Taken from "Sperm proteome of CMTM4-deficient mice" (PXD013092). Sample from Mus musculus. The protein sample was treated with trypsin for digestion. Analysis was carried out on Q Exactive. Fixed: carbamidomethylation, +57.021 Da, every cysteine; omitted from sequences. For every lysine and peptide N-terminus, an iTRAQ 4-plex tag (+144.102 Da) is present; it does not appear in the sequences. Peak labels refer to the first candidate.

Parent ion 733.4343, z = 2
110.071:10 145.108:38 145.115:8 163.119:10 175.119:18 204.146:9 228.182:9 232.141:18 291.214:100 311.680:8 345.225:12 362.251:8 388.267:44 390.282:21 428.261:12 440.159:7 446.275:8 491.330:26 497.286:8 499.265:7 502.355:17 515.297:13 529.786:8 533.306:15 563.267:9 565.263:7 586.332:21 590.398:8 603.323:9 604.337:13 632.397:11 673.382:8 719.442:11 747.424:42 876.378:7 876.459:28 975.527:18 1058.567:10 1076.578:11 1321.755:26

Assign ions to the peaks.
mz,ion
291.214,y1
747.424,b4
145.108,cleaved tag
876.459,b5
491.330,y3
390.282,y2
232.141,b1
975.527,b6
1076.578,b7
632.397,b3
719.442,y5
1058.567,b7-H2O
204.146,a1
590.398,y4
529.786,b7-H2O^2

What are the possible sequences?
SKQDEVTVK (near certain)

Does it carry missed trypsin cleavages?
Number missed: 1, directly after K2.

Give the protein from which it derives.
Monocarboxylate transporter 2 (Slc16a7, O70451), residues 459 to 467.

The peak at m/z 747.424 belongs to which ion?
Ion b4 is the peak at m/z 747.424: the first 4 residues (SKQD), charge 1+.

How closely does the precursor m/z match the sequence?
A theoretical m/z of 733.4329 puts the error at +1.9 ppm.